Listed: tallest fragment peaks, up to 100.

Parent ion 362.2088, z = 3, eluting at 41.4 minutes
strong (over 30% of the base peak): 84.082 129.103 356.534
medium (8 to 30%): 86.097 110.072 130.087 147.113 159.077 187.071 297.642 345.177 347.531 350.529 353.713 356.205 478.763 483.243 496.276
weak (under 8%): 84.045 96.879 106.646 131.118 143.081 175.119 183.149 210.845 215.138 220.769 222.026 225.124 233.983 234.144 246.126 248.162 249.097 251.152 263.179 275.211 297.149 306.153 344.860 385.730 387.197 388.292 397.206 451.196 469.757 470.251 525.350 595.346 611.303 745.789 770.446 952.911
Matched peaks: {"147.113": "y1", "275.211": "y2", "388.292": "y3", "525.350": "y4", "263.179": "y4²⁺", "770.446": "y7", "385.730": "y7²⁺", "478.763": "y9²⁺", "469.757": "b9²⁺", "129.103": "y1-H2O", "130.087": "y1-NH3", "470.251": "y9-NH3²⁺", "356.205": "p-H2O³⁺", "356.534": "p-NH3³⁺", "84.045": "immonium E-H2O", "84.082": "immonium K-NH3", "86.097": "immonium L/I", "110.072": "immonium H"}
Putative peptide: KGEGSTHLKK, 0.99
PTMs: none
Formula: C46H81N15O15
Explained intensity: 59%
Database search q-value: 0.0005
Source protein: Nucleolar protein 12 (NOP12, Q08208)
Protein's organism: Saccharomyces cerevisiae

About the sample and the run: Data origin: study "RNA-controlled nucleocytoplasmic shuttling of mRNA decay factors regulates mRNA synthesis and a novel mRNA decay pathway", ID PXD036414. Sample origin: Saccharomyces cerevisiae. FLAG-tagged Xrn1 interactome affinity purified from yeast, separated by SDS-PAGE, in-gel trypsin digestion, LC-MS/MS on Q Exactive. Sample details: treatment: anti-FLAG pull-down (bait Xrn1-FLAG); extract: SDS-PAGE in-gel tryptic digest. The digesting enzyme was trypsin. Instrument used: Q Exactive. Fragmentation used: HCD.